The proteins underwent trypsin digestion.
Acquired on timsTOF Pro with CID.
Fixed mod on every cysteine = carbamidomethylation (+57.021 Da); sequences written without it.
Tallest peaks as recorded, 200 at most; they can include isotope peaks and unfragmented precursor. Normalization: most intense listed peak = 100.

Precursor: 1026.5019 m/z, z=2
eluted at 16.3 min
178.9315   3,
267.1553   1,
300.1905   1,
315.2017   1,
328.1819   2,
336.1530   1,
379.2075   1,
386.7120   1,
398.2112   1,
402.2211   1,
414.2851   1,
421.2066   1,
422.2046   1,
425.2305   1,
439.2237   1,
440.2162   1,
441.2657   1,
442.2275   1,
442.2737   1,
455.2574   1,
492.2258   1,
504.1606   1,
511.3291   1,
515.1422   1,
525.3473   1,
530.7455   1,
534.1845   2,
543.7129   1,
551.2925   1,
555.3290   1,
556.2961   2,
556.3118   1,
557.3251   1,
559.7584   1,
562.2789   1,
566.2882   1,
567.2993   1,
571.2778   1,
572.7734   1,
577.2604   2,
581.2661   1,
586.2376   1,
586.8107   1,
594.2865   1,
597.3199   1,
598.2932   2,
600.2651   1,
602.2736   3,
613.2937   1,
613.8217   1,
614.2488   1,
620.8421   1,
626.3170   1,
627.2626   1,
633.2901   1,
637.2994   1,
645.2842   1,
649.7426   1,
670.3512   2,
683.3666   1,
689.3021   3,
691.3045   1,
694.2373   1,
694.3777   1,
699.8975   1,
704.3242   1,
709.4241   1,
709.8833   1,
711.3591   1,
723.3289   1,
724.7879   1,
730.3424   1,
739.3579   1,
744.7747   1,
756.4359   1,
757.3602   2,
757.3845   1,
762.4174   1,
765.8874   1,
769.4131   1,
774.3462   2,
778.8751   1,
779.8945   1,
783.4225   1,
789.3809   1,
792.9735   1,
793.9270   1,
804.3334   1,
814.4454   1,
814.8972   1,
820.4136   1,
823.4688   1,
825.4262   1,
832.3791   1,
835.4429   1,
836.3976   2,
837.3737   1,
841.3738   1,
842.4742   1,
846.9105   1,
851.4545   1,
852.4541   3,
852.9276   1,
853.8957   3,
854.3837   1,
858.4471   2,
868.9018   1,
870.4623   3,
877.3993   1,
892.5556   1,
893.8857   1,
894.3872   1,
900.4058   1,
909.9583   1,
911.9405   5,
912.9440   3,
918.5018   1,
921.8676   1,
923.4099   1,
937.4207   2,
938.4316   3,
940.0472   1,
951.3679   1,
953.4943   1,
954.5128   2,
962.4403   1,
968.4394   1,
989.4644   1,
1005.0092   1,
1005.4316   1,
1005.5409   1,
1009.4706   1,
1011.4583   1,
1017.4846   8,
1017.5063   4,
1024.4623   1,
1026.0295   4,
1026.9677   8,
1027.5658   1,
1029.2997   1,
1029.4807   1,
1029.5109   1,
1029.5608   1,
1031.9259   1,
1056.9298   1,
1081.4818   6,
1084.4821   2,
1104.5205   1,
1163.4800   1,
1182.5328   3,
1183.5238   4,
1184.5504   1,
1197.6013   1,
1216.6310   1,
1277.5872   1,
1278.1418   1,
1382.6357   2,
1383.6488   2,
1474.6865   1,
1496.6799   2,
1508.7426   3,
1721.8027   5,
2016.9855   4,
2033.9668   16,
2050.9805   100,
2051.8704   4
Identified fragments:
* 439.22 = y3 +EYK
* 602.27 = y4 +Y
* 689.30 = y5 +S
* 836.40 = y6 +F
* 937.42 = y7 +T
* 1024.46 = y8 +S
* 1081.48 = y9 +G
* 1182.53 = y10 +T
* 1382.64 = y12 +SL
* 1496.68 = y13 +N
* 328.18 = b3 +IDV
* 441.27 = b4 +L
* 556.30 = b5 +N[+0.9840]
* 670.35 = b6 +N
* 757.36 = b7 +S
* 870.46 = b8 +L
* 421.21 = y3-18
* 1277.59 = y11-18
* 853.90 = y15-18^2
* 854.38 = y15-17^2
* 739.36 = b7-18
* 852.45 = b8-18
* 953.49 = b9-18
* 300.19 = a3
* 1017.48 = precursor-18^2
* 1383.65 = y12 iso1
Peptide matches:
1. IDVLN[+0.9840]NSLTGSTFSYEYK | strong
PTMs: deamidation on N5; Calculated monoisotopic mass: 2050.9735 Da; Precursor error: +7.7 ppm; Share of listed intensity explained: 17%; Precursor neutral mass: 2050.989 Da; Stretches of unproven order: I1-V3, E16-K18